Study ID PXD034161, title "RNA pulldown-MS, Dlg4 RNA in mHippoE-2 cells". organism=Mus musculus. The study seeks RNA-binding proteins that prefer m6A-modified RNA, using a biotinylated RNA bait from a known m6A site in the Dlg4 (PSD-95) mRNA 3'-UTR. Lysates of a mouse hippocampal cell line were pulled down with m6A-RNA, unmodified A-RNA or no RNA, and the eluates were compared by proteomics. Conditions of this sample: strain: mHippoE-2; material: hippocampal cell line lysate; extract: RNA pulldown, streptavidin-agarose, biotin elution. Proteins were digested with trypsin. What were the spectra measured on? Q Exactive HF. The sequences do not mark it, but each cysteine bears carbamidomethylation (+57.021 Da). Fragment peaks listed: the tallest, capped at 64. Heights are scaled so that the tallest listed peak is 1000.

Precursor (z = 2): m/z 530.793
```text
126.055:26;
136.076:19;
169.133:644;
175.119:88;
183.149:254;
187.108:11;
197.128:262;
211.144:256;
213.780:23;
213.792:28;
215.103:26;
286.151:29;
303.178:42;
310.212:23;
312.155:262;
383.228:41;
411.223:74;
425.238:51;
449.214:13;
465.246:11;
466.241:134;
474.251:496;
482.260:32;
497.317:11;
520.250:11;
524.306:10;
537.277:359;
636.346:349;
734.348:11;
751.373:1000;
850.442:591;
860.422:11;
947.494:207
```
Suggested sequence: LPVDVAYQR (99%)
Modified residues: none | Chemical formula: C48H77N13O14 | Bond coverage: 8 of 8 | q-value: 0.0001 | Source protein: Plectin (Plec, Q9QXS1) | Protein's organism: Mus musculus | Neutral mass: 1059.571 Da
Interpreted peaks: 175.119 is y1 +R | 303.178 is y2 +Q | 466.241 is y3 +Y | 537.277 is y4 +A | 636.346 is y5 +V | 751.373 is y6 +D | 850.442 is y7 +V | 947.494 is y8 +P | 474.251 is y8^2+ | 211.144 is b2 +LP | 310.212 is b3 +V | 425.238 is b4 +D | 524.306 is b5 +V | 286.151 is y2-NH3 | 449.214 is y3-NH3 | 520.250 is y4-NH3 | 734.348 is y6-NH3 | 465.246 is y8-H2O^2+ | 183.149 is a2 | 169.133 is PV-CO internal | 187.108 is VD-CO internal | 197.128 is PV internal | 215.103 is VD internal | 312.155 is PVD internal | 411.223 is PVDV internal | 482.260 is PVDVA internal | 136.076 is Y immonium